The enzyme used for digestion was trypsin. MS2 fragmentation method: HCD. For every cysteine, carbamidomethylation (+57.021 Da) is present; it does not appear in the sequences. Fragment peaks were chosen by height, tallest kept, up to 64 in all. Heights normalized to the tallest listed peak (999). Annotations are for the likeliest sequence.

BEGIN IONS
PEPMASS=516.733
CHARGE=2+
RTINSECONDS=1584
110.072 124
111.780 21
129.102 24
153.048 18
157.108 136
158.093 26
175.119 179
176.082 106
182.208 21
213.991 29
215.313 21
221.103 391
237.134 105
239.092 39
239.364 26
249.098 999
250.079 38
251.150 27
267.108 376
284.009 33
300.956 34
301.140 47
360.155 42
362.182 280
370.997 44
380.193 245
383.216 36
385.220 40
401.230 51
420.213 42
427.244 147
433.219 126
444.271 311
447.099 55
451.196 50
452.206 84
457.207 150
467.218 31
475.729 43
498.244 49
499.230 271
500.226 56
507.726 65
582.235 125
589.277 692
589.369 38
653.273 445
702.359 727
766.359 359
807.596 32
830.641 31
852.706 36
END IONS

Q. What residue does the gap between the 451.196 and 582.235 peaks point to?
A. For a gap of 131.039, the match is methionine (M), with residue mass 131.040.

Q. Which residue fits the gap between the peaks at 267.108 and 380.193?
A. The observed gap, 113.085, agrees with the residue mass of leucine or isoleucine (L/I), 113.084.

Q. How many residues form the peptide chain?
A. The peptide has 8 residues.

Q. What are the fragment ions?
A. 110.072 imm(H), 157.108 y1-H2O, 158.093 y1-NH3, 175.119 y1, 249.098 b2-H2O, 251.150 int(HL), 267.108 b2, 362.182 b3-H2O, 380.193 b3, 433.219 b4-H2O, 451.196 y3, 507.726 prec-H2O²⁺, 582.235 y4, 589.277 y5-CH4SO, 653.273 y5, 702.359 y6-CH4SO, 766.359 y6

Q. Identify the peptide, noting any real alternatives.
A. EHLAMM(+15.99)ER 95%